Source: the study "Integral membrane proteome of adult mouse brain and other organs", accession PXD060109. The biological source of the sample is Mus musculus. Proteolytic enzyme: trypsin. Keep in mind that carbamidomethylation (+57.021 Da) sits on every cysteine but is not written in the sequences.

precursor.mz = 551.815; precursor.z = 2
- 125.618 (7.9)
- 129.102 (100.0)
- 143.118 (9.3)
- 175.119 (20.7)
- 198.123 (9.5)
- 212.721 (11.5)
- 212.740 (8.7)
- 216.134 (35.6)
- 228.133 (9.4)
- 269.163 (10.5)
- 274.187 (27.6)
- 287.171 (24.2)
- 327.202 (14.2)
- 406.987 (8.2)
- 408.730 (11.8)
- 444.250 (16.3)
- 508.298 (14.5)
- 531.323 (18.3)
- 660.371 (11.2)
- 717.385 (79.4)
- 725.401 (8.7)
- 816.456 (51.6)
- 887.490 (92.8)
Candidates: {"SKAVGEKEVR": "99%"}
Modifications: none; Monoisotopic mass: 1101.6142 Da; Intensity explained: 72%; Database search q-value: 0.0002; From protein: NADH dehydrogenase [ubiquinone] 1 alpha subcomplex subunit 9, mitochondrial (Ndufa9, Q9DC69); Residues: 183-192; Order taken from the database: K7-E8
Assignments:
| m/z | ion |
|---|---|
| 175.119 | y1 |
| 198.123 | b2-H2O |
| 216.134 | b2 |
| 228.133 | internal-AVG |
| 269.163 | b3-H2O |
| 274.187 | y2 |
| 287.171 | b3 |
| 408.730 | y7++ |
| 444.250 | y8++ |
| 508.298 | y9++ |
| 531.323 | y4 |
| 660.371 | y5 |
| 717.385 | y6 |
| 816.456 | y7 |
| 887.490 | y8 |